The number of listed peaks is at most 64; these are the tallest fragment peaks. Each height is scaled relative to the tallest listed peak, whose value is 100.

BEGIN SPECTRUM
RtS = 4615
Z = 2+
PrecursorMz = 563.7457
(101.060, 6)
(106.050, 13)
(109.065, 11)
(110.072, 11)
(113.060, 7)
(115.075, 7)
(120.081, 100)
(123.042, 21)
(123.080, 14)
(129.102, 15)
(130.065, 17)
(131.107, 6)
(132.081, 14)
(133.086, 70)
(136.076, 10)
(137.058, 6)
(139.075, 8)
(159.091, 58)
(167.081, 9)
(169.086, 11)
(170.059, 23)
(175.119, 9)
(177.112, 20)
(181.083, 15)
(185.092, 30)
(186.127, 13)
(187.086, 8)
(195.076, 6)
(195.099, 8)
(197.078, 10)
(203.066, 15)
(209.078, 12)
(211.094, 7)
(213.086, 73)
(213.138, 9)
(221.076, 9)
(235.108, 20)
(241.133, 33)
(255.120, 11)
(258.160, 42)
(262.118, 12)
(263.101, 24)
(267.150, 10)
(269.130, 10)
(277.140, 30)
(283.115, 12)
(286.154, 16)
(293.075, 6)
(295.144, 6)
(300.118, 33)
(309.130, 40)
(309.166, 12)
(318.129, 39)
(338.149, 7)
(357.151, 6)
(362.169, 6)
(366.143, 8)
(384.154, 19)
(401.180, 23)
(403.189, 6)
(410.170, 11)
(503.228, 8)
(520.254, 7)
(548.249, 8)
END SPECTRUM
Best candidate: WVDFFNPDS, 99%
Theoretical neutral mass: 1125.4767 Da
Mass error: +0.1 ppm
Intensity explained: 33%
Cleavages seen: 6 of 8
Measured neutral mass: 1125.477 Da
Termini: one end was not made by the enzyme
Residues the ladder does not order: W1-V2, F5-N6
Fragment annotation: 106.050 -> y1, 120.081 -> immonium F, 159.091 -> immonium W, 203.066 -> y2-H2O, 221.076 -> y2, 258.160 -> a2, 286.154 -> b2, 300.118 -> y3-H2O, 318.129 -> y3, 362.169 -> int VDF, 401.180 -> b3, 410.170 -> int DFF, 520.254 -> a4, 548.249 -> b4

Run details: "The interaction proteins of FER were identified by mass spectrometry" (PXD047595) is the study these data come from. Derived from Arabidopsis thaliana. Experimental condition: genotype: FER-GFP transgenic; treatment: FER-GFP pull-down. Proteins were subjected to digestion with trypsin. These are HCD spectra acquired on Q Exactive Plus.